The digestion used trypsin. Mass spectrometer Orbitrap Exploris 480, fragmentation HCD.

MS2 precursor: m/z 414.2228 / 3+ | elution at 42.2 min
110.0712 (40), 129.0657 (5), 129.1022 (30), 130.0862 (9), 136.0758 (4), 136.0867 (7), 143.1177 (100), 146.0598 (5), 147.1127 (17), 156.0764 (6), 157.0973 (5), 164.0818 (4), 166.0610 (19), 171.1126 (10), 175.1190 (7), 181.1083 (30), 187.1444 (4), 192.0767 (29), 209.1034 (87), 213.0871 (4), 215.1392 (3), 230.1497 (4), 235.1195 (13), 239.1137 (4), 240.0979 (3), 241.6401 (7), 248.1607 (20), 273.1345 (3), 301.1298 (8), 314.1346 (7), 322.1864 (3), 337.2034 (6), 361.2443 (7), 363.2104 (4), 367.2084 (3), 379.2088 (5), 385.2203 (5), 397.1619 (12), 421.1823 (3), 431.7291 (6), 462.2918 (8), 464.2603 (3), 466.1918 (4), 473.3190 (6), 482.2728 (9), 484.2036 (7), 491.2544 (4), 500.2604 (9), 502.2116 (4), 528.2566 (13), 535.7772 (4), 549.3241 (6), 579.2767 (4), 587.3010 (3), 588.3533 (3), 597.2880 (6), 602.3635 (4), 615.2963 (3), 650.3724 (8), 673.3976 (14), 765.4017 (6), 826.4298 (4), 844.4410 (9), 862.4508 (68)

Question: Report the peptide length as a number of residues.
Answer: 12 residues long.

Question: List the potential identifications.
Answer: GLAHPDTSTLTK (prob. 0.99)

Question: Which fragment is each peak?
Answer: 143.1177 is a2+, 209.1034 is int AH, 862.4508 is y8+, 110.0712 is H immonium, 129.1022 is y1-H2O+, 181.1083 is int AH-CO, 248.1607 is y2+, 147.1127 is y1+, 235.1195 is int HP, 171.1126 is b2+, 844.4410 is y8-H2O+, 130.0862 is y1-NH3+, 500.2604 is y9++, 462.2918 is y4+, 650.3724 is y6+, 361.2443 is y3+, 314.1346 is int PDT, 549.3241 is y5+, 765.4017 is y7+, 431.7291 is y8++, 379.2088 is b4+, 230.1497 is y2-H2O+, 535.7772 is y10++, 213.0871 is int PD, 502.2116 is int PDTST, 187.1444 is int TL-CO, 491.2544 is y9-H2O++, 322.1864 is int LAH, 215.1392 is int TL, 615.2963 is int PDTSTL, 421.1823 is int AHPD

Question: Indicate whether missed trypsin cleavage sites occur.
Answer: Zero.

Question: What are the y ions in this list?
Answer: y1, y2, y3, y4, y5, y6, y7, y8, y9 and y10.

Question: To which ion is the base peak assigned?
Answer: The signal at m/z 143.1177 corresponds to a2+, namely the first 2 residues (GL), charge 1+, minus CO.

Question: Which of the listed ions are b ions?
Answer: b2 and b4.